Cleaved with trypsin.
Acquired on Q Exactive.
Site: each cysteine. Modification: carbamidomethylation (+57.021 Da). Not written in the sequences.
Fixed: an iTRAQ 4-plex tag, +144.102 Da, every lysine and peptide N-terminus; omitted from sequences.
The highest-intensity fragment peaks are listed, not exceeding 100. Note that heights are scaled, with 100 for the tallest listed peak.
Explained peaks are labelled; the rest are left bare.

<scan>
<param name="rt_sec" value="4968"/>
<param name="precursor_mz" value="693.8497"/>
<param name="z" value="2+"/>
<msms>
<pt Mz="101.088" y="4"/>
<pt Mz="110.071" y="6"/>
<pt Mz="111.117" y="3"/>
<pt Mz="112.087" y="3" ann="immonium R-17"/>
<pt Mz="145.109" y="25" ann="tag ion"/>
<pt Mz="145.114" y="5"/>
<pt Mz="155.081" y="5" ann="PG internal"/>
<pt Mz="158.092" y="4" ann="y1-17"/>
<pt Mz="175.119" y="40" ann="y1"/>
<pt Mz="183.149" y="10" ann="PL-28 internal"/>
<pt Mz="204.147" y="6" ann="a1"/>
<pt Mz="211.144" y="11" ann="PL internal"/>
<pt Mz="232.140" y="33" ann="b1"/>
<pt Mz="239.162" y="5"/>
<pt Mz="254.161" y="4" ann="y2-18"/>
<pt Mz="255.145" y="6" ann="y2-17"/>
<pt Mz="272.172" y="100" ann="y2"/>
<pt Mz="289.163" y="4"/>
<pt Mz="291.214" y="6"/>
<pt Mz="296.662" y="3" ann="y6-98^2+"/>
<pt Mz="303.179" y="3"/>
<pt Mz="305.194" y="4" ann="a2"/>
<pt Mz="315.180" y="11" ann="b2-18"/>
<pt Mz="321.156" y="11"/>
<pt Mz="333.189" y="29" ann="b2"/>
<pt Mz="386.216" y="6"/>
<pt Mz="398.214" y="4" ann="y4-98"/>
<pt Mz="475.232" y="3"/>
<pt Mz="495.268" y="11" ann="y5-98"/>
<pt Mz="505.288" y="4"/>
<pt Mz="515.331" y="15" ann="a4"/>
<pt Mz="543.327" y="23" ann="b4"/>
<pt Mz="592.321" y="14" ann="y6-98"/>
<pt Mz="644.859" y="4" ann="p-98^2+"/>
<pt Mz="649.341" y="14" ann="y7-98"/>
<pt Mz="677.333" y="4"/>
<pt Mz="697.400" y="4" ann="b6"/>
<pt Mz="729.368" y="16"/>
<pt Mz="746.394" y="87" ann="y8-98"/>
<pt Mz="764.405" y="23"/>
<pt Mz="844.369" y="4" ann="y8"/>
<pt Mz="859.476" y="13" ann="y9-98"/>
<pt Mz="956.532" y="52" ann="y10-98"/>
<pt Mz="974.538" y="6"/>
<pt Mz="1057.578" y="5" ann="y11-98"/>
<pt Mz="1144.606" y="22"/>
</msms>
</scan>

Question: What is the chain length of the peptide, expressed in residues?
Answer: Length: 12 residues.

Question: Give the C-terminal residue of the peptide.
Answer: R (arginine).

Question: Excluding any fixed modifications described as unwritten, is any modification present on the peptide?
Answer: Yes, the peptide has phosphorylation on S10.

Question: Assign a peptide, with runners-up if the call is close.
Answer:
1. STPLPGPPGS[Phospho]PR (near certain)

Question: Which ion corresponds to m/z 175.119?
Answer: m/z 175.119 is assigned as y1, that is, the last residue (R), charge 1+.

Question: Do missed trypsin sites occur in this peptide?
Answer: No site was missed.